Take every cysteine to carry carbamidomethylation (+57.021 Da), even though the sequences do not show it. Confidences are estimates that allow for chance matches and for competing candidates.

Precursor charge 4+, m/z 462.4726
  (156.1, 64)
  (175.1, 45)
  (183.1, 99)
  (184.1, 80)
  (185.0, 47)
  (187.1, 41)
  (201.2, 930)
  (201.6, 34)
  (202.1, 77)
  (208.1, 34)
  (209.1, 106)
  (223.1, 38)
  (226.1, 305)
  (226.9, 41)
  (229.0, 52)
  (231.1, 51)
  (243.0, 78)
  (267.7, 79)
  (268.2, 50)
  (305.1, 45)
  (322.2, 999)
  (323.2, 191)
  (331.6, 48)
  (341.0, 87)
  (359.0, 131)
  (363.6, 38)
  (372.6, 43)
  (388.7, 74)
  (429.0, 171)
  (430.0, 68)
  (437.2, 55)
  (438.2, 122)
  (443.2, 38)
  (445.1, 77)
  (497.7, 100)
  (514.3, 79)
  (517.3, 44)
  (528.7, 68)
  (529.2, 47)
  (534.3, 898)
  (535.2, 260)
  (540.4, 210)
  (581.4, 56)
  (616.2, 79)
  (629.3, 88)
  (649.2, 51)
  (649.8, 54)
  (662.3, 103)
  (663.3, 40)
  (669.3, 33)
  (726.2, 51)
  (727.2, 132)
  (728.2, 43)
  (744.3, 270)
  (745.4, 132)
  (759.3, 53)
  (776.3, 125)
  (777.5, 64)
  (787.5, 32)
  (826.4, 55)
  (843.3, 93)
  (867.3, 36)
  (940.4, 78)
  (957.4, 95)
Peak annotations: y1 (175.1); a2 (201.2); b2 (229.0); y2 (322.2); y3 (437.2); y7++ (438.2); y12+++ (497.7); y4 (534.3); y4 isotope (535.2); y13+++ (540.4); y5 (662.3); y5 isotope (663.3); y6-NH3 (759.3); y6 (776.3); y6 isotope (777.5)
ID: DLQRNDDDVNKPDFR
Match confidence: 0.99
Modified residues: none
Elemental formula: C76H119N25O29
Precursor error: +0.4 ppm
Matched intensity: 51%
Bonds covered: 9 of 14
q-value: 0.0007
Order taken from the database: D1-L2, R4-D8

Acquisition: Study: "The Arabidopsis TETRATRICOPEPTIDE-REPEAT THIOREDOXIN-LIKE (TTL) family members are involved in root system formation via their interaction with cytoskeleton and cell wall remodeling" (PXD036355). Sample species: Arabidopsis thaliana. Sample details: material: seedlings (2-week-old); extract: anti-GFP immunoprecipitate. Digestion enzyme: trypsin. Analysis was carried out on Orbitrap Fusion. Fragment tolerance: 0.5 m/z.